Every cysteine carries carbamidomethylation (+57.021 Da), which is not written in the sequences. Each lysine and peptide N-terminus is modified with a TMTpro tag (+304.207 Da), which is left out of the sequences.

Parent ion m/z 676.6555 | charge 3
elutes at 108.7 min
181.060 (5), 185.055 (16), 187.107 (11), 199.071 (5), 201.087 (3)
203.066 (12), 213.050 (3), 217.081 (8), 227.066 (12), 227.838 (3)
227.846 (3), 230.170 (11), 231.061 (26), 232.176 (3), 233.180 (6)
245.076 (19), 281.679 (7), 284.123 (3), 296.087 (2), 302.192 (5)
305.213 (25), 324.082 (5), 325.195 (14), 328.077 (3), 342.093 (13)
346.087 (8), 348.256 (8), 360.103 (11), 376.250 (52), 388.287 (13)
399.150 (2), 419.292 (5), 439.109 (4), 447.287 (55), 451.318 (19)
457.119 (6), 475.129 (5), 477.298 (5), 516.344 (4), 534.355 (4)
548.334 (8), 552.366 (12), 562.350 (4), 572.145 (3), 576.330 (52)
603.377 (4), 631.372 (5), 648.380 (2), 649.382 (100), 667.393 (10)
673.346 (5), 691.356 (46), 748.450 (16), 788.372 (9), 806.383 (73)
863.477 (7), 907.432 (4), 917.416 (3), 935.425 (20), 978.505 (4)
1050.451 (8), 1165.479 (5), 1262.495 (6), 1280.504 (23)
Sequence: unassigned
Measured neutral mass: 2026.945 Da

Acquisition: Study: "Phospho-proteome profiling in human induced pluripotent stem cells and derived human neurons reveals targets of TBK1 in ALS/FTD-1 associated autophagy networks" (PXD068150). The sample analysed here came from Homo sapiens. Sample details: method: TMTpro 18-plex, Orbitrap HCD MS2. Peptides were produced with trypsin as the protease. Fragmentation = HCD.